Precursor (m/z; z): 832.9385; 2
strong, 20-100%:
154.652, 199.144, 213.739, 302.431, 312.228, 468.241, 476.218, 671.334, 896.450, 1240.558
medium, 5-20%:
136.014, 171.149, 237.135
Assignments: 171.149 a2, 199.144 b2, 312.228 b3, 671.334 y7, 896.450 y10, 1240.558 y13
Proposed sequence: VVLLPSC[Carbamidomethyl]PGAPGSPGEK - 90%
Elemental formula: C73H121N19O23S; Theoretical neutral mass: 1663.8603 Da; Bonds covered: 5 of 16; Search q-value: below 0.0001; From protein: Ficolin-3 (FCN3, O75636); Protein positions: 40-56; Measured neutral mass: 1663.862 Da; Residues the ladder does not order: P5-C7, P8-A10, P11-K17

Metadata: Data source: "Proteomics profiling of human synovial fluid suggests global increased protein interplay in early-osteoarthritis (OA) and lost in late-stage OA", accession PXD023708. In terms of species, the sample is from Homo sapiens. Conditions of this sample: material: synovial fluid; clinical group: knee osteoarthritis. The proteins were cleaved with trypsin. For these measurements the instrument was Q Exactive HF-X and fragmentation was done by HCD.